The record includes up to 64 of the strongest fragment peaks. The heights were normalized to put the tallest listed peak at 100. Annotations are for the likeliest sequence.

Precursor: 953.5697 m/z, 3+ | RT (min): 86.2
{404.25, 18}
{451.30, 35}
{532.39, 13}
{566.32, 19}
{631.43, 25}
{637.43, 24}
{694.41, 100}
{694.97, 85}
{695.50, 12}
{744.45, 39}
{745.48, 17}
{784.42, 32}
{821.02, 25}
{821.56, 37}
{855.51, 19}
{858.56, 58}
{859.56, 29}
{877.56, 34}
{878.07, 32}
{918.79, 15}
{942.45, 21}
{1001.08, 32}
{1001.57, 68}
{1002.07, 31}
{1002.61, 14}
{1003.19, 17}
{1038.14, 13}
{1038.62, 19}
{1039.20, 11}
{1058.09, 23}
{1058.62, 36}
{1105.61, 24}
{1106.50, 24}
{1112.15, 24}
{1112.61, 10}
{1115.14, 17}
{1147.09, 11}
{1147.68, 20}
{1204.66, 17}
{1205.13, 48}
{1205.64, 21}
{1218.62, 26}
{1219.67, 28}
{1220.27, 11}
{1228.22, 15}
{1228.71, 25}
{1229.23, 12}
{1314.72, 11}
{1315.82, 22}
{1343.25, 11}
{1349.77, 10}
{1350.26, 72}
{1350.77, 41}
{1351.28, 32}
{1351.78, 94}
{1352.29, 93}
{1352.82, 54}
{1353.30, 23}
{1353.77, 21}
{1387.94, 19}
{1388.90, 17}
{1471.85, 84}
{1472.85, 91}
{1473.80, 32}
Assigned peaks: [(451.30, "y1 +K[TMTpro]"), (566.32, "y2 +D"), (637.43, "y3 +A"), (784.42, "y4 +F"), (855.51, "y5 +A"), (942.45, "y6 +S"), (1105.61, "y7 +Y"), (1218.62, "y8 +L"), (1471.85, "y11 +PGV"), (1001.57, "y13^2 +PK[TMTpro]"), (1058.09, "y14^2 +N"), (1115.14, "y15^2 +I"), (1228.71, "y17^2 +QV"), (404.25, "b1 +[TMTpro]-V"), (532.39, "b2 +Q"), (631.43, "b3 +V"), (744.45, "b4 +I"), (858.56, "b5 +N"), (1387.94, "b7 +PK[TMTpro]"), (694.41, "b7^2"), (821.02, "b10^2 +PGV"), (877.56, "b11^2 +L"), (1038.62, "b14^2 +YSA"), (1112.15, "b15^2 +F"), (1147.68, "b16^2 +A"), (1205.13, "b17^2 +D"), (745.48, "b4 isotope"), (859.56, "b5 isotope"), (1388.90, "b7 isotope"), (1472.85, "y11 isotope")]
Best hit: [TMTpro]-VQVINPK[TMTpro]PGVLYSAFADK[TMTpro]
How sure: 99%
Other contenders: nothing close
Monoisotopic mass: 2857.6887 Da
Mass error: -0.5 ppm
Share of listed intensity explained: 50%
Order taken from the database: P6-K7, P8-V10

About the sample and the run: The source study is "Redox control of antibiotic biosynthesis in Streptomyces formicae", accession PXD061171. The sample originates from Streptomyces formicae. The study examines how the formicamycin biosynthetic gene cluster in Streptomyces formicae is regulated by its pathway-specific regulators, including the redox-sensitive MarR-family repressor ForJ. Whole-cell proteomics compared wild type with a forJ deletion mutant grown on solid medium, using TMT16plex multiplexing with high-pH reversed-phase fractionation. Conditions of this sample: material: whole-cell biomass; medium: SFM agar; time: 5 days growth. The peptides result from digestion with trypsin. Instrument: Orbitrap Eclipse; fragmentation: CID. Expect fragment mass errors of up to 0.5 m/z.